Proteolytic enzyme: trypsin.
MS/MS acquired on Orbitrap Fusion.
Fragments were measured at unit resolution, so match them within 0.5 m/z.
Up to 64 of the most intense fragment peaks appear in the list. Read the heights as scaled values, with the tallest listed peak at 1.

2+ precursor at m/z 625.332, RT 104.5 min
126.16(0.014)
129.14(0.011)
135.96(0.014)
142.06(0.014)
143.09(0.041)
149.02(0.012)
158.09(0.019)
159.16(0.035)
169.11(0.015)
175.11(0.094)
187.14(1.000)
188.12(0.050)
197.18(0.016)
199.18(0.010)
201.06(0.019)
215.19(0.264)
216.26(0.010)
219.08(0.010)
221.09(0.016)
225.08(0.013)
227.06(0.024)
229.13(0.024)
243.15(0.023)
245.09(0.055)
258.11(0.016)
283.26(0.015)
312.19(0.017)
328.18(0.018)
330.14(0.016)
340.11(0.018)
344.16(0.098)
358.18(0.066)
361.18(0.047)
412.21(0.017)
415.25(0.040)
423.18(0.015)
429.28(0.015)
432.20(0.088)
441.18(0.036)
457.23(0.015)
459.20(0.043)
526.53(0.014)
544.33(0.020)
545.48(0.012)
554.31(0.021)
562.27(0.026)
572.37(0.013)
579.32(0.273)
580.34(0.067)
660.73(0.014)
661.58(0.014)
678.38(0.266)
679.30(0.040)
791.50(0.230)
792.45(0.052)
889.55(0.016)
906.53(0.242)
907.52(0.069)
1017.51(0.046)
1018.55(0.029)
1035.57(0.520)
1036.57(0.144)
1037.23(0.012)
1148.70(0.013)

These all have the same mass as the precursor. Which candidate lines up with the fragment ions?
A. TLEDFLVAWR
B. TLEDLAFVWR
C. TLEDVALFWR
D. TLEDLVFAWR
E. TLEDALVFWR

Answer: D (TLEDLVFAWR). Counting the matched b and y ions gives 11 for A, 13 for B, 10 for C, 15 for D and 10 for E.

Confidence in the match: very high, 99%
Fragment ions: 175.11: y1; 361.18: y2; 432.20: y3; 579.32: y4; 678.38: y5; 791.50: y6; 906.53: y7; 1035.57: y8; 215.19: b2; 344.16: b3; 459.20: b4; 415.25: y3-NH3; 562.27: y4-NH3; 1017.51: y8-H2O; 441.18: b4-H2O; 554.31: b5-H2O; 187.14: a2; 159.16: imm W; 580.34: y4+i; 679.30: y5+i; 792.45: y6+i; 907.52: y7+i; 1036.57: y8+i